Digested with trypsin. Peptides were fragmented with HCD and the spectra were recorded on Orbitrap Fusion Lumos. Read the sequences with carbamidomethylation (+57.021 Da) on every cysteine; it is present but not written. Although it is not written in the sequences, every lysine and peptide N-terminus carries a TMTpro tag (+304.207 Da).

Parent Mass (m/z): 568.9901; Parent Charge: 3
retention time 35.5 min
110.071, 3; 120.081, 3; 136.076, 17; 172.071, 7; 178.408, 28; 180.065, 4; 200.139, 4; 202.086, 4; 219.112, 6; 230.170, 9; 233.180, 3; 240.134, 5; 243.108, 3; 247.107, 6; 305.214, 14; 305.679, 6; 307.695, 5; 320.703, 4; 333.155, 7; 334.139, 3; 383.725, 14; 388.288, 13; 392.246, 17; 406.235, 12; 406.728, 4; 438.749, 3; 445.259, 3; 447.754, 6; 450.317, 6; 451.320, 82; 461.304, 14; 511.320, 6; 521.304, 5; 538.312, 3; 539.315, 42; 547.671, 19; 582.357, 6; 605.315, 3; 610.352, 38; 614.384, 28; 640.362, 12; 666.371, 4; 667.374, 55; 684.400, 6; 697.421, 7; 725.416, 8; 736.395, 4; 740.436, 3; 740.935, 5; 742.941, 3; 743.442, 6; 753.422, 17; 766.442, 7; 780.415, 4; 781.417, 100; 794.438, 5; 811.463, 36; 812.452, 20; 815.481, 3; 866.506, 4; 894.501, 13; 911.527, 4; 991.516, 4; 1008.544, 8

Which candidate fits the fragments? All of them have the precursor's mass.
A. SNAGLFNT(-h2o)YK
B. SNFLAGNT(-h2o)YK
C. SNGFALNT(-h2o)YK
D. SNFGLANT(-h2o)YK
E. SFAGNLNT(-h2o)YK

Select E (SFAGNLNT(-h2o)YK). The number of matched b and y ions is 9 for A, 10 for B, 10 for C, 9 for D and 13 for E.

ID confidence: high, 90%
Peak labels:
mz,ion
451.32,y1
614.38,y2
307.70,y2²⁺
697.42,y3
811.46,y4
406.24,y4²⁺
392.25,b1
539.32,b2
610.35,b3
667.37,b4
781.42,b5
894.50,b6
1008.54,b7
794.44,y4-NH3
521.30,b2-H2O
991.52,b7-NH3
511.32,a2
582.36,a3
753.42,a5
866.51,a6
172.07,int. GN
219.11,int. FA
243.11,int. AGN
247.11,int. T(-h2o)Y
120.08,immonium F
136.08,immonium Y
305.21,tag ion